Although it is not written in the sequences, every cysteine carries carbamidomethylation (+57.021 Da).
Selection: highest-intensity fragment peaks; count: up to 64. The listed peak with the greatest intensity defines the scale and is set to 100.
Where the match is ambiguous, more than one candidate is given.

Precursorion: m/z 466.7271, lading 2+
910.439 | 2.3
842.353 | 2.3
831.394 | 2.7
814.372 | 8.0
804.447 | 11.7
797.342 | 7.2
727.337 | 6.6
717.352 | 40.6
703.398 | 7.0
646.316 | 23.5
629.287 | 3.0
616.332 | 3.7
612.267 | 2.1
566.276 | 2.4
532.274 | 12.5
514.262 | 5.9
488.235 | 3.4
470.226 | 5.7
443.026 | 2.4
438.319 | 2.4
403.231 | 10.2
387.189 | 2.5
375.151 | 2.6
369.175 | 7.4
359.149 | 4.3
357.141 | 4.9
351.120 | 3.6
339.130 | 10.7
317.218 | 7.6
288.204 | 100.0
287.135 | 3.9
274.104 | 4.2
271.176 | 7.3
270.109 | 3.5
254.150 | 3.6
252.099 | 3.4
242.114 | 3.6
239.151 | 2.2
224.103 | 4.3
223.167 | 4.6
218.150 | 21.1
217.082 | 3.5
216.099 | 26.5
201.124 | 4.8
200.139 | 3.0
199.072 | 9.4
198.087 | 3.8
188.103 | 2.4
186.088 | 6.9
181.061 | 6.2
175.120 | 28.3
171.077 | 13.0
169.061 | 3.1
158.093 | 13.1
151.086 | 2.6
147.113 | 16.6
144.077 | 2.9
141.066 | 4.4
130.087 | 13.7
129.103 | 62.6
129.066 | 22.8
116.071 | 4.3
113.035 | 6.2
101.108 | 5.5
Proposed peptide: TNANEDLR, 99%
Chemical formula: C36H61N13O16 | Calculated mass: 931.4359 Da | Precursor error: +4.0 ppm | Intensity explained: 49%
Annotated peaks: 288.204 [y2]; 717.352 [y6]; 175.120 [y1]; 216.099 [b2]; 646.316 [y5]; 158.093 [y1-NH3]; 532.274 [y4]; 403.231 [y3]; 199.072 [b2-NH3]; 814.372 [y7-NH3]; 271.176 [y2-NH3]; 186.088 [internal NA]; 514.262 [y4-H2O]; 287.135 [b3]; 198.087 [b2-H2O]; 270.109 [b3-NH3]; 629.287 [y5-NH3]; 831.394 [y7]; 188.103 [a2]

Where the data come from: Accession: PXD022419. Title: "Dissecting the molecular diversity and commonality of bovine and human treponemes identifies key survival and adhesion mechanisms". Proteins were subjected to digestion with trypsin. The instrument was Q Exactive.